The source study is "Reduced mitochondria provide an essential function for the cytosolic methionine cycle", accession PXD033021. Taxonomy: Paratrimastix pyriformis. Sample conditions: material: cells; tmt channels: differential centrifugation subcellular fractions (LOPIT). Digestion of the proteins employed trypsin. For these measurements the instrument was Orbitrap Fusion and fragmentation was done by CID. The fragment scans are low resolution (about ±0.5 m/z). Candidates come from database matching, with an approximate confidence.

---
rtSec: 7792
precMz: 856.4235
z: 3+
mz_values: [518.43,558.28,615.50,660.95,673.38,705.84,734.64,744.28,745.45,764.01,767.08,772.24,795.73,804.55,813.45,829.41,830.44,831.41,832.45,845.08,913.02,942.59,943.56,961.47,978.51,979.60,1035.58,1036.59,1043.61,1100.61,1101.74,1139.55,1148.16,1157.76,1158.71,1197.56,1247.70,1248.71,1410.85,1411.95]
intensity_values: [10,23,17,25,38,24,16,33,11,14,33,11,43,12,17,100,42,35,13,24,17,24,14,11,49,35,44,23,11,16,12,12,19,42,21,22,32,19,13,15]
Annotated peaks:
* 558.28 = y4
* 673.38 = y5 +D
* 829.41 = y7 +GV
* 942.59 = y8 +I
* 1043.61 = y9 +T
* 1100.61 = y10 +G
* 1157.76 = y11 +G
* 660.95 = y12^2 +Y
* 767.08 = y14^2 +PD
* 795.73 = y15^2 +G
* 744.28 = b4
* 978.51 = b6 +SF
* 1035.58 = b7 +G
* 518.43 = b7^2
* 1247.70 = b9 +PD
* 705.84 = b10^2 +Y
* 734.64 = b11^2 +G
* 1197.56 = b20^2
* 804.55 = b13-H2O^2
* 813.45 = b5-H2O or b13^2
* 745.45 = b4 13C
* 830.44 = y7 13C
* 943.56 = y8 13C
* 979.60 = b6 13C
* 1036.59 = b7 13C
* 1101.74 = y10 13C
* 1158.71 = y11 13C
* 1248.71 = b9 13C
Interpretation: (+229.16)-WVNDSFGPDYGGTIGVDFHVR
Match confidence: 0.99
Alternative assignments: -
Chemical formula: C115[13C]4H168N29[15N]O34
Theoretical neutral mass: 2566.2444 Da
Precursor mass error: +1.7 ppm
Backbone bonds with an ion: 12 of 20
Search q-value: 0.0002
Observed mass: 2566.249 Da
Stretches of unproven order: W1-D4, S5-F6, P8-D9, G15-V16, F18-V20